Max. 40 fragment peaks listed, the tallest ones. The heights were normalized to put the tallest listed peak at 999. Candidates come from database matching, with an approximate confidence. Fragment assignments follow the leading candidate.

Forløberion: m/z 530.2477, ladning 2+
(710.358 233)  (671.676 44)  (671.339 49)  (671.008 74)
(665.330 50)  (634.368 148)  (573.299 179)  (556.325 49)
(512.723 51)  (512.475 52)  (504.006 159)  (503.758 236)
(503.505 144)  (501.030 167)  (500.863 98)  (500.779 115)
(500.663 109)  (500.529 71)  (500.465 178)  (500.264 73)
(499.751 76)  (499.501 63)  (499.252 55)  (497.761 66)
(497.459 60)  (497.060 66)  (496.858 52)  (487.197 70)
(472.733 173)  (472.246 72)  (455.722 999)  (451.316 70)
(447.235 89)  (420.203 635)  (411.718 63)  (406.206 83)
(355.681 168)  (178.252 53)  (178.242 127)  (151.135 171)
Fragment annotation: 355.681 [b6(2+)] | 420.203 [b7(2+)] | 455.722 [b8(2+)] | 472.733 [y8(2+)] | 487.197 [y4] | 573.299 [b5] | 710.358 [b6]
Interpretation: DRTSIHEAM
P(correct): 99%
Modifications: none
Elemental formula: C42H70N14O16S
Theoretical neutral mass: 1058.4815 Da
Precursor mass error: -0.6 ppm
Bonds covered: 5 of 8
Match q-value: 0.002
Neutral mass: 1058.481 Da
Stretches of unproven order: R2-I5

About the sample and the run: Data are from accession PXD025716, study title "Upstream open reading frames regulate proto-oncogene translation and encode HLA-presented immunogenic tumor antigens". In terms of species, the sample is from Homo sapiens. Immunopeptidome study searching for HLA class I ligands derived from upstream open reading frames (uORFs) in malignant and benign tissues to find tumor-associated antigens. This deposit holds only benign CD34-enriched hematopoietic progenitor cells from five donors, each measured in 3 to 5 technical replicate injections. Recorded for this sample: material: CD34-enriched hematopoietic progenitor cells from mobilized blood; clinical group: benign (no hematological malignancy); extract: HLA class I peptides (W6/32 immunoaffinity); method: nano-LC-MS/MS, Orbitrap Fusion Lumos, CID, positive. Measurement was carried out with no protease digestion. Method used for fragmentation: CID.